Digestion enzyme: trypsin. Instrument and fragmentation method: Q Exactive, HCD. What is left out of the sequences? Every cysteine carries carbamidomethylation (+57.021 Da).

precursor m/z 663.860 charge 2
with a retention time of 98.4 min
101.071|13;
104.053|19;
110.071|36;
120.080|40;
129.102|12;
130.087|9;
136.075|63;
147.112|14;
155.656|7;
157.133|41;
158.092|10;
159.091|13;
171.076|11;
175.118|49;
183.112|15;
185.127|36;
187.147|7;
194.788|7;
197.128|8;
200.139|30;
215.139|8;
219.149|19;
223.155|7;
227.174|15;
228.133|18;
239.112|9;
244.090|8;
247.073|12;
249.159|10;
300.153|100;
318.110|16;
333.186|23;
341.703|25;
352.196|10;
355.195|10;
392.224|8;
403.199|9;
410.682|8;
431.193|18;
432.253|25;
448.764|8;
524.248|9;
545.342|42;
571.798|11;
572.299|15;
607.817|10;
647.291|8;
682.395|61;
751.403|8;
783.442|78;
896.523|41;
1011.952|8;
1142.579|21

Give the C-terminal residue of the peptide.
Arginine, symbol R.

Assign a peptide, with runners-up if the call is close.
LADMLTHLVSAR (99%)

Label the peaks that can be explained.
104.053 [imm. M] | 110.071 [imm. H] | 157.133 [a2] | 158.092 [y1-NH3] | 175.118 [y1] | 185.127 [b2] | 197.128 [int. LT-H2O] | 215.139 [int. LT] | 239.112 [int. TH] | 247.073 [int. DM] | 300.153 [b3] | 318.110 [int. ADM] | 333.186 [y3] | 341.703 [y6++] | 352.196 [int. LTH] | 392.224 [y7++] | 403.199 [a4] | 431.193 [b4] | 432.253 [y4] | 448.764 [y8++] | 545.342 [y5] | 571.798 [y10++] | 572.299 [y10++ 13C] | 682.395 [y6] | 783.442 [y7] | 896.523 [y8] | 1142.579 [y10]

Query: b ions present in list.
b2, b3 and b4.